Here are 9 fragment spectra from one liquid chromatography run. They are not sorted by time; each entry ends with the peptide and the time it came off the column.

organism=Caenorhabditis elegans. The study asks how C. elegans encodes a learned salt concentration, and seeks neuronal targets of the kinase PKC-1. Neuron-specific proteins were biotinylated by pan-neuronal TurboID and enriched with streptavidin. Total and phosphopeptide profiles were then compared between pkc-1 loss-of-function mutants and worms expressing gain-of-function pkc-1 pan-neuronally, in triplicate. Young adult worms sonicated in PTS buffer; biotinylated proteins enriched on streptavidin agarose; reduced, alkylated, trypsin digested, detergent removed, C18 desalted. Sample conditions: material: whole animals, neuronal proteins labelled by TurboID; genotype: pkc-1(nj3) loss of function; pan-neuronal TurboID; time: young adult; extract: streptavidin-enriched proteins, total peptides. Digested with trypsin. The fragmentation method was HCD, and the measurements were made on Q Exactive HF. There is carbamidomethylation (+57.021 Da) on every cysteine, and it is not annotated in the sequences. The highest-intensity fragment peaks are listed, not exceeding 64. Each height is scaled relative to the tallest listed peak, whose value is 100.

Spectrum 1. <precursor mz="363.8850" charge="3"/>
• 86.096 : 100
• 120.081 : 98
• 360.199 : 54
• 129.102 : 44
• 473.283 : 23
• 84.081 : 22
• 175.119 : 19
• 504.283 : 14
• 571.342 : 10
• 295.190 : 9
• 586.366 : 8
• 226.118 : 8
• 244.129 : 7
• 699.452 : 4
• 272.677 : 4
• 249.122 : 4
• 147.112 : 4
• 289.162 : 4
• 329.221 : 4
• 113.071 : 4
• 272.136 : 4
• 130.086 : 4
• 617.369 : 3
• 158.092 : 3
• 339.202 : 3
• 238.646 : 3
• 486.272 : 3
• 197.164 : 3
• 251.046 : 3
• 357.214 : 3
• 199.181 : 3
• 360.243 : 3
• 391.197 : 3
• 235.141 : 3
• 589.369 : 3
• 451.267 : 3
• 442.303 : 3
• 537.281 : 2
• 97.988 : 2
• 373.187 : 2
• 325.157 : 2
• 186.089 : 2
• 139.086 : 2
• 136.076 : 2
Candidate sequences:
1) FDKILIANR	99%
Peak labels: 175.12 -> y1, 289.16 -> y2, 360.20 -> y3, 473.28 -> y4, 586.37 -> y5, 699.45 -> y6, 391.20 -> b3, 504.28 -> b4, 617.37 -> b5, 158.09 -> y1-NH3, 272.14 -> y2-NH3, 373.19 -> b3-H2O, 486.27 -> b4-H2O, 244.13 -> b4-NH3++, 357.21 -> b6-NH3++, 589.37 -> a5, 186.09 -> internal-AN, 84.08 -> imm(K-NH3), 86.10 -> imm(L/I), 120.08 -> imm(F)
Recorded at 80.6 min

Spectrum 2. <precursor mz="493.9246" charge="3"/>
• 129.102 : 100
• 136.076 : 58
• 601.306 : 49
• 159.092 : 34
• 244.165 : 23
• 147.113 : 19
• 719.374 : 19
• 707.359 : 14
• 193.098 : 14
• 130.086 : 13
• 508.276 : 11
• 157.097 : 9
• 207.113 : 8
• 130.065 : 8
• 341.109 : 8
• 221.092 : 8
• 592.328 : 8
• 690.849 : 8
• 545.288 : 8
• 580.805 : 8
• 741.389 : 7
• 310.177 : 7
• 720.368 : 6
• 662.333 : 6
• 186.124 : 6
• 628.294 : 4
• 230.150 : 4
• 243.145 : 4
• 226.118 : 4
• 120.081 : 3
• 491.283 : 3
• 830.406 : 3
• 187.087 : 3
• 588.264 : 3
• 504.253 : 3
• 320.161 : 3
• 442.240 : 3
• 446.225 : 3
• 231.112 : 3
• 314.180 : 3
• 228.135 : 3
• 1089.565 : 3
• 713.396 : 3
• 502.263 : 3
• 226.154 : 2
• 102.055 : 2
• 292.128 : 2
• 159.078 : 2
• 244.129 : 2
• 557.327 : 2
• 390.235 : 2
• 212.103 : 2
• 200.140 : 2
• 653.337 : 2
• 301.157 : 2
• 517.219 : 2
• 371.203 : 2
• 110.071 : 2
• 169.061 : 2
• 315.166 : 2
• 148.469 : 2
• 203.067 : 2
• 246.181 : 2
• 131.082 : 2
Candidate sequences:
1) VGYAGGKQPNPTYK	99%
Peak labels: 147.11 -> y1, 310.18 -> y2, 508.28 -> y4, 719.37 -> y6, 1089.57 -> y10, 545.29 -> y10++, 580.81 -> y11++, 662.33 -> y12++, 690.85 -> y13++, 157.10 -> b2, 320.16 -> b3, 130.09 -> y1-NH3, 830.41 -> y7-NH3, 653.34 -> y12-H2O++, 129.10 -> a2, 186.12 -> internal-GK, 193.10 -> internal-GY-CO, 212.10 -> internal-PN, 221.09 -> internal-GY, 226.12 -> internal-QP, 243.15 -> internal-GGK, 292.13 -> internal-GYA, 314.18 -> internal-GKQ, 371.20 -> internal-GGKQ, 136.08 -> imm(Y)
Another precursor seems to contribute: DKASDAWDTTKDK, charge 3, m/z 494.24; its peaks: 244.13 -> b2, 315.17 -> b3, 390.24 -> y3, 491.28 -> y4, 588.26 -> b6, 592.33 -> y5, 707.36 -> y6
Recorded at 62.5 min

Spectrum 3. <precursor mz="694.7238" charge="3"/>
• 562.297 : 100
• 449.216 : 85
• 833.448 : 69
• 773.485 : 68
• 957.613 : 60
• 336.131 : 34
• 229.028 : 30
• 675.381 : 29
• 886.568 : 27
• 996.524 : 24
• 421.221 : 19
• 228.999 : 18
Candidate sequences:
1) [Gln->pyro-Glu]-QSHLILTGYEALNTLLGKK	99%
Peak labels: 773.49 -> y7, 886.57 -> y8, 957.61 -> y9, 336.13 -> b3, 449.22 -> b4, 562.30 -> b5, 675.38 -> b6, 833.45 -> b8, 996.52 -> b9, 421.22 -> a4
Recorded at 159.8 min

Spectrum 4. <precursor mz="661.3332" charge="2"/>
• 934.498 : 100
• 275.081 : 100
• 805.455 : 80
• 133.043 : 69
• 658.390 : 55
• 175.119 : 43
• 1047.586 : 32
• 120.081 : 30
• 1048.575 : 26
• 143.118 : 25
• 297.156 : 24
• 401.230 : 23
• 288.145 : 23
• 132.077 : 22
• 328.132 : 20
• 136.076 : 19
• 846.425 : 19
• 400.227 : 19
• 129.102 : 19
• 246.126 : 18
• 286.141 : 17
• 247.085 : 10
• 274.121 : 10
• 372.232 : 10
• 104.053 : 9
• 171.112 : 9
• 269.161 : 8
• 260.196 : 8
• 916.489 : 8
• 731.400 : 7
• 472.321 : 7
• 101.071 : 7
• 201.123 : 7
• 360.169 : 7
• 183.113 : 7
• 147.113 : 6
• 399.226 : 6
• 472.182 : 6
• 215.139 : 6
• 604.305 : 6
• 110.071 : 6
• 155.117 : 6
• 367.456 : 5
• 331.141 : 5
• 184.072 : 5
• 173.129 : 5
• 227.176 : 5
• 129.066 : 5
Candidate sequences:
1) GGCIEFGEALLR	99%
Peak labels: 175.12 -> y1, 472.32 -> y4, 658.39 -> y6, 805.46 -> y7, 934.50 -> y8, 1047.59 -> y9, 604.31 -> y10++, 275.08 -> b3, 916.49 -> y8-H2O, 247.09 -> a3, 227.18 -> internal-LL, 246.13 -> internal-CI-CO, 274.12 -> internal-CI, 331.14 -> internal-GCI, 120.08 -> imm(F), 133.04 -> imm(C(cam))
Recorded at 115.2 min

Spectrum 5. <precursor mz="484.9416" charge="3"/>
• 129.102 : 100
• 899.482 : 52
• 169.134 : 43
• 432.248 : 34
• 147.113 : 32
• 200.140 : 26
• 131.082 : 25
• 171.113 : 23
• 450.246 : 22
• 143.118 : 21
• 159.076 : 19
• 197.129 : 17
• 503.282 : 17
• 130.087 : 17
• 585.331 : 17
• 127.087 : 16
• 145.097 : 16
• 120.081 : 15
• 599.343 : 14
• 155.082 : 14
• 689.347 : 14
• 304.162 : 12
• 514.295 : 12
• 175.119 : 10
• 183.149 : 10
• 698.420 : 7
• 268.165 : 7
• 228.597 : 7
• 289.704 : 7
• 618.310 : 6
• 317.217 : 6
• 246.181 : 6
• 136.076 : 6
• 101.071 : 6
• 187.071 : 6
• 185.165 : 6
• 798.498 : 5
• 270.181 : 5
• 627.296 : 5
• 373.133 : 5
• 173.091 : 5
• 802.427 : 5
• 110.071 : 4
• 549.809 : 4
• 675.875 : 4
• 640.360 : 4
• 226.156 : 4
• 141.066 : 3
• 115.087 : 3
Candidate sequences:
1) TGPVAKPLADADAVK	99%
Peak labels: 147.11 -> y1, 246.18 -> y2, 317.22 -> y3, 432.25 -> y4, 503.28 -> y5, 618.31 -> y6, 689.35 -> y7, 802.43 -> y8, 899.48 -> y9, 450.25 -> y9++, 514.30 -> y10++, 549.81 -> y11++, 599.34 -> y12++, 159.08 -> b2, 129.10 -> y1-H2O, 130.09 -> y1-NH3, 141.07 -> b2-H2O, 131.08 -> a2, 268.17 -> internal-PVA, 373.13 -> internal-ADAD
Recorded at 71.7 min

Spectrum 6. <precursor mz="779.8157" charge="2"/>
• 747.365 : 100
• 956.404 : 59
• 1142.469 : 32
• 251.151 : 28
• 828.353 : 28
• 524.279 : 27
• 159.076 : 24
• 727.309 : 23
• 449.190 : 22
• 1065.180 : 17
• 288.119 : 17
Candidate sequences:
1) TGEEGEQTMFCNR	99%
Peak labels: 449.19 -> y3, 727.31 -> y5, 828.35 -> y6, 956.40 -> y7, 1142.47 -> y9, 159.08 -> b2, 288.12 -> b3
Recorded at 74.7 min

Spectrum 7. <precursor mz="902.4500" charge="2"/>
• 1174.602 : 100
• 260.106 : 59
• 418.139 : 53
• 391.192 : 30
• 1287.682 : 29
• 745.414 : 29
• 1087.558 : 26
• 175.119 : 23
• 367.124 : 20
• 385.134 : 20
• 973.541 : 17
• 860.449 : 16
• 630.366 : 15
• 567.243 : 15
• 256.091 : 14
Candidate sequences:
1) VCEQLSNIDQLLSER	99%
Peak labels: 175.12 -> y1, 391.19 -> y3, 745.41 -> y6, 860.45 -> y7, 973.54 -> y8, 1087.56 -> y9, 1174.60 -> y10, 1287.68 -> y11, 260.11 -> b2, 418.14 -> internal-CEQ
Recorded at 120.5 min

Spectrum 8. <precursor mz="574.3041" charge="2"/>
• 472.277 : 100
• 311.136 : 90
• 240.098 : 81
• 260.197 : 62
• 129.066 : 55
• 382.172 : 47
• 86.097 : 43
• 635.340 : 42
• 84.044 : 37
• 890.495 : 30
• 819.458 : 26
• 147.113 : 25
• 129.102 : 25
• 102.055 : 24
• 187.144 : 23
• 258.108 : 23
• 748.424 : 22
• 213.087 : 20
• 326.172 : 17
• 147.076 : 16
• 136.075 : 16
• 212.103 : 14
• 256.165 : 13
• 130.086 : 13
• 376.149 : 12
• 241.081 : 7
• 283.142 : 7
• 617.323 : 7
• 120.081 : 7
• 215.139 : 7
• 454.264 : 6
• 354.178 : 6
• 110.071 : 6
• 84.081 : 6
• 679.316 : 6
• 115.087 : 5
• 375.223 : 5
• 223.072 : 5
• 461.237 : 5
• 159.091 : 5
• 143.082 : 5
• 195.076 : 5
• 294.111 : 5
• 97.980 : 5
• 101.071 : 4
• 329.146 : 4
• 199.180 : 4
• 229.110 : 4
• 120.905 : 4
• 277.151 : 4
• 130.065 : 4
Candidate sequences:
1) EQAALYPDIK	99%
Peak labels: 147.11 -> y1, 260.20 -> y2, 375.22 -> y3, 472.28 -> y4, 635.34 -> y5, 748.42 -> y6, 819.46 -> y7, 890.50 -> y8, 258.11 -> b2, 329.15 -> b3, 129.10 -> y1-H2O, 130.09 -> y1-NH3, 454.26 -> y4-H2O, 240.10 -> b2-H2O, 241.08 -> b2-NH3, 311.14 -> b3-H2O, 382.17 -> b4-H2O, 102.06 -> a1, 115.09 -> internal-AA-CO, 143.08 -> internal-AA, 213.09 -> internal-PD, 256.17 -> internal-AAL, 326.17 -> internal-PDI, 376.15 -> internal-YPD, 84.04 -> imm(E-H2O), 84.08 -> imm(K-NH3), 86.10 -> imm(L/I), 101.07 -> imm(Q), 136.08 -> imm(Y)
Recorded at 84.1 min

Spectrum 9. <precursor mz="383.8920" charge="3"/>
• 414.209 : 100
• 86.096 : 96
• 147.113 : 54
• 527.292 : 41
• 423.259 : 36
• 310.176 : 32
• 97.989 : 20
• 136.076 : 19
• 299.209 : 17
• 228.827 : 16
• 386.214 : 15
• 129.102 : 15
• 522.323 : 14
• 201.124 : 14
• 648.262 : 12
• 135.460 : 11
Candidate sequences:
1) RAGEITVLYK	99%
Peak labels: 147.11 -> y1, 310.18 -> y2, 423.26 -> y3, 522.32 -> y4, 414.21 -> b4, 527.29 -> b5, 129.10 -> y1-H2O, 386.21 -> a4, 201.12 -> internal-TV, 86.10 -> imm(L/I), 136.08 -> imm(Y)
Recorded at 76.8 min